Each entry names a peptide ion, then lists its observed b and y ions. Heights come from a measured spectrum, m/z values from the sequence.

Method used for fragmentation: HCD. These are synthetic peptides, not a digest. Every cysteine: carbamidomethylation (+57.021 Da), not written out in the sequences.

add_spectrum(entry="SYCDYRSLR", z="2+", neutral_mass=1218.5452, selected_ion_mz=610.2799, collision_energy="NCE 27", data=[(175.12,27,"y1"),(251.10,10,"b2"),(288.20,3,"y2"),(347.70,100,"y5(2+)"),(375.24,6,"y3"),(405.22,5,"y6(2+)"),(411.13,3,"b3"),(485.23,7,"y7(2+)"),(526.16,4,"b4"),(566.76,4,"y8(2+)"),(694.40,5,"y5"),(809.43,2,"y6"),(845.32,4,"b6"),(932.36,3,"b7"),(969.46,2,"y7"),(1045.44,15,"b8")])

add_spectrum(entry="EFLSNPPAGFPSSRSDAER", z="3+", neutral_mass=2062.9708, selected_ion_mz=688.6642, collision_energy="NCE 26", data=[(277.12,11,"b2"),(375.20,3,"y3"),(390.20,4,"b3"),(477.23,2,"b4"),(502.74,2,"y9(2+)"),(591.28,2,"b5"),(604.79,2,"y11(2+)"),(737.36,100,"y14(2+)"),(794.38,18,"y15(2+)"),(837.90,29,"y16(2+)"),(894.44,9,"y17(2+)")])

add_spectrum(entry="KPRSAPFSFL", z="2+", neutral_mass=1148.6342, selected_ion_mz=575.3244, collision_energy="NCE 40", data=[(132.10,52,"y1"),(226.15,5,"b2"),(270.67,11,"b5(2+)"),(279.17,100,"y2"),(319.19,70,"b6(2+)"),(382.26,18,"b3"),(392.73,43,"b7(2+)"),(436.24,55,"b8(2+)"),(469.29,16,"b4"),(509.78,7,"b9(2+)"),(540.33,93,"b5"),(610.32,14,"y5"),(637.38,14,"b6"),(784.45,82,"b7"),(871.48,86,"b8"),(924.49,5,"y8"),(1018.55,14,"b9"),(1021.55,43,"y9")])

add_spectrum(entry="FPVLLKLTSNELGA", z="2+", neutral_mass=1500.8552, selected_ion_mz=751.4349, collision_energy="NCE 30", data=[(147.08,72,"y2"),(245.13,100,"b2"),(260.16,46,"y3"),(344.20,67,"b3"),(457.28,60,"b4"),(557.34,11,"b10(2+)"),(570.36,56,"b5"),(621.86,77,"b11(2+)"),(677.90,7,"y13(2+)"),(678.40,28,"b12(2+)"),(691.33,5,"y7"),(698.46,16,"b6"),(804.41,5,"y8"),(811.54,23,"b7"),(912.59,19,"b8"),(932.50,20,"y9"),(1045.59,25,"y10"),(1113.67,13,"b10"),(1158.67,24,"y11"),(1242.71,53,"b11"),(1257.74,19,"y12"),(1355.79,6,"b12")])

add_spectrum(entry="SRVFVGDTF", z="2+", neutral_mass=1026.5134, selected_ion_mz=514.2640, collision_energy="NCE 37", data=[(166.09,52,"y1"),(244.14,8,"b2"),(267.13,14,"y2"),(343.21,5,"b3"),(490.28,25,"b4"),(589.35,18,"b5"),(646.37,19,"b6"),(761.39,100,"b7"),(862.44,8,"b8")])